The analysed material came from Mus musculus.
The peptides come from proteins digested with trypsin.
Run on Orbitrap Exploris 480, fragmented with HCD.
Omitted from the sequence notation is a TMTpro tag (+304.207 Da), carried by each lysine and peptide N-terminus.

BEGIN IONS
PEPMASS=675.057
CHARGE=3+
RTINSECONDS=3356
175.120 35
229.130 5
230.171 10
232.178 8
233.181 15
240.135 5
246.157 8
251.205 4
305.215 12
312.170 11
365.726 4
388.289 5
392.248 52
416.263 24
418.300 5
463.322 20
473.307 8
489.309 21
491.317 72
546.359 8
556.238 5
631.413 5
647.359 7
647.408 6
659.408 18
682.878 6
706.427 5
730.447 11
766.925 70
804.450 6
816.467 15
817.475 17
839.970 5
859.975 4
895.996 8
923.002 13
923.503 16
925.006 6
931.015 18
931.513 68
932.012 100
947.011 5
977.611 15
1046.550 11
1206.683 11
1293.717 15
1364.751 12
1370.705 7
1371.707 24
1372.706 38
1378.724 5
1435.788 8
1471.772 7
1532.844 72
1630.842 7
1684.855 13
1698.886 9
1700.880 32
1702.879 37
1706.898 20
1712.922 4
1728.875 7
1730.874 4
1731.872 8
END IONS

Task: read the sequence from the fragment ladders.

The precursor ion (m/z 675.057, charge 3+) has a neutral mass of 2022.149 Da.

The y-ion series, read from the C-terminus, with a start of 19.018 (water plus a proton):
y1 175.120: +156.102 = R
y2 246.157: +71.037 = A
y4 416.263: +170.106 = maybe A + V, or G + L/I; order not shown
y6 977.611: +561.348 = maybe E + K(+304.21); order not shown
y? 1206.683: +229.072 = maybe D + N; order not shown
y? 1293.717: +87.034 = S
y? 1364.751: +71.034 = A
y? 1435.788: +71.037 = A
y? 1532.844: +97.056 = P
Gap from the last y ion to MH+: 490.31 = maybe S + V, after taking off the terminal +304.21; order not shown

b ions read from the N-terminal end; the starting point is a proton (1.007):
b1 392.248: +391.241 = S with the terminal +304.21
b2 491.317: +99.069 = V
b4 659.408: +168.091 = maybe A + P; order not shown
b5 730.447: +71.039 = A
b6 817.475: +87.028 = S
b? 931.513: +114.038 = a gap consistent with N, or G + G
b? 1046.550: +115.037 = D

These singly charged ions give only part of the sequence: SVPAAS<gap 114.038>D<gap 561.348><gap 170.106>AR.

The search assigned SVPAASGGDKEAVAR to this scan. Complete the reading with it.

114.038 Da is GG, whose residues add up to 114.043.
561.348 Da is K[TMTpro]E, whose residues add up to 561.345.
170.106 Da is AV, whose residues add up to 170.106.
Calculated mass 2022.135 Da; observed 2022.149 Da.

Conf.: 0.99
What each peak is:
ion	m/z
y13	1532.844
b2	491.317
y13++	766.925
b8	931.513
b1	392.248
y1	175.120
y4	416.263
y6++	489.309
a2	463.322
b4	659.408
b6	817.475
y10	1293.717
y6	977.611
cleaved tag	305.215
y11	1364.751
b5	730.447
b9	1046.550
y9	1206.683
b2-H2O	473.307
y12	1435.788
y2	246.157
y10++	647.359
y11++	682.878
b11++	804.450
b12++	839.970
a4	631.413
y2-NH3	229.130
int. PAA	240.135